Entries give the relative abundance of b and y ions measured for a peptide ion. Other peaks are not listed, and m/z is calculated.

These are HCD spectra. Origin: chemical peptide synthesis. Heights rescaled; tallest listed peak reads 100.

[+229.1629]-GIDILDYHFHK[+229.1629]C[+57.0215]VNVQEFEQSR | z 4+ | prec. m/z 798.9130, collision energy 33
175.119 8 y1
390.210 8 y3
515.303 25 b3
578.814 33 b8++
600.007 17 b11+++
628.387 17 b4
652.348 17 b9++
653.350 17 b12+++
666.321 8 y5
679.677 8 y14+++
686.373 25 b13+++
724.387 33 b14+++
725.364 25 y15+++
741.471 8 b5
757.410 25 b15+++
779.718 92 y16+++
800.096 17 b16+++
843.110 17 b17+++
856.498 100 b6
876.949 25 y12++
893.450 8 y19+++
923.422 25 y7
945.478 58 y13++
1019.012 42 y14++
1087.542 8 y15++
1136.533 8 y9

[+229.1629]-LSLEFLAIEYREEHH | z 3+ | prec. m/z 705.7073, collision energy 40
156.077 100 y1
293.136 3 y2
343.254 26 b1
430.286 21 b2
543.370 21 b3
672.413 86 b4
707.322 4 y5
782.950 4 b11++
819.481 58 b5
847.472 5 b12++
870.385 9 y6
911.993 13 b13++
932.565 19 b6
980.523 4 b14++
999.428 10 y7
1003.603 22 b7
1112.512 9 y8
1116.687 5 b8
1183.549 13 y9
1296.633 5 y10

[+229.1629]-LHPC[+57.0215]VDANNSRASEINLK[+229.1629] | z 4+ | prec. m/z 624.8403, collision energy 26
240.660 1 b2++
302.205 2 y3++
343.254 4 b1
358.747 1 y4++
369.202 13 b4++
376.276 13 y1
418.736 6 b5++
476.250 10 b6++
480.313 66 b2
489.360 7 y2
511.768 4 b7++
568.790 2 b8++
594.291 7 b14+++
603.403 9 y3
623.869 2 y9++
631.986 6 b15+++
670.000 12 b16+++
673.016 100 y16+++
680.891 2 y10++
707.695 1 b17+++
716.487 1 y4
737.912 6 y11++
773.431 10 y12++
830.944 18 y13++
880.479 15 y14++
890.934 4 b14++
947.476 2 b15++
960.494 2 y15++

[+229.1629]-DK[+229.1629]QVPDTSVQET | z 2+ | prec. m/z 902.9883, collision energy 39
120.066 20 y1
249.108 1 y2
345.197 29 b1
377.167 2 y3
571.335 100 b6++
621.858 26 b7++
665.374 29 b8++
702.455 15 b2
714.909 6 b9++
778.938 4 b10++
830.514 41 b3
929.582 23 b4
1141.662 8 b6
1242.709 1 b7
1329.741 3 b8

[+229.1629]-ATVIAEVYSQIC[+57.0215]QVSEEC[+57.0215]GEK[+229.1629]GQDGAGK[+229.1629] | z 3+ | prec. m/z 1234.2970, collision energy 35
301.207 26 b1
376.276 27 y1
402.255 36 b2
433.297 24 y2
501.323 57 b3
504.334 10 y3
561.356 100 y4
609.864 18 y8++
614.407 63 b4
676.383 23 y5
685.445 37 b5
804.441 6 y6
814.487 73 b6
847.433 13 y12++
861.463 28 y7
911.954 10 y13++
913.556 80 b7
955.470 24 y14++
1005.004 12 y15++
1076.619 33 b8
1163.651 17 b9
1205.591 17 y18++
1291.710 13 b10
1313.136 15 y20++
1394.668 11 y21++
1404.785 16 y10
1544.242 16 y24++
1564.815 9 y11
1570.768 7 b24++

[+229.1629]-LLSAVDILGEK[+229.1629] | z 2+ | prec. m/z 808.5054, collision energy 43
343.254 100 b1
376.276 41 y1
456.338 47 b2
505.318 10 y2
543.370 34 b3
562.340 40 y3
614.407 29 b4
675.424 24 y4
713.476 12 b5
788.508 24 y5
828.503 68 b6
903.535 8 y6
941.587 13 b7
1002.603 6 y7
1054.671 4 b8
1073.640 2 y8
1111.692 2 b9
1160.672 8 y9
1240.735 2 b10
1273.756 3 y10

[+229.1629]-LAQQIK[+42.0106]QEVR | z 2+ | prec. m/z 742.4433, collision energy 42
175.119 100 y1
274.187 40 y2
343.254 84 b1
403.230 11 y3
414.291 45 b2
531.289 12 y4
542.350 44 b3
670.409 69 b4
701.394 15 y5
783.493 32 b5
814.478 10 y6
942.537 7 y7
953.598 11 b6
1070.595 8 y8
1081.657 6 b7
1141.632 19 y9
1210.699 4 b8

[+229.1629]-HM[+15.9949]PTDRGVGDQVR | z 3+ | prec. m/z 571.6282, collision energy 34
175.119 55 y1
367.229 27 b1
402.246 100 y3
443.746 100 y8++
492.250 18 b6++
501.260 9 y9++
514.265 18 b2
574.294 27 y5
600.310 27 y11++
656.319 91 b10++
720.349 27 b11++
730.384 27 y7
769.883 18 b12++
827.392 9 b5

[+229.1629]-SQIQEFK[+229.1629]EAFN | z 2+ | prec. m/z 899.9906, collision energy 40
317.202 54 b1
445.261 100 b2
558.345 40 b3
660.390 20 b7++
686.403 37 b4
724.911 29 b8++
760.430 10 b9++
815.446 39 b5
833.964 3 b10++
837.467 10 y5
962.514 18 b6
984.535 8 y6
1113.578 5 y7
1241.636 4 y8
1354.720 2 y9
1482.779 2 y10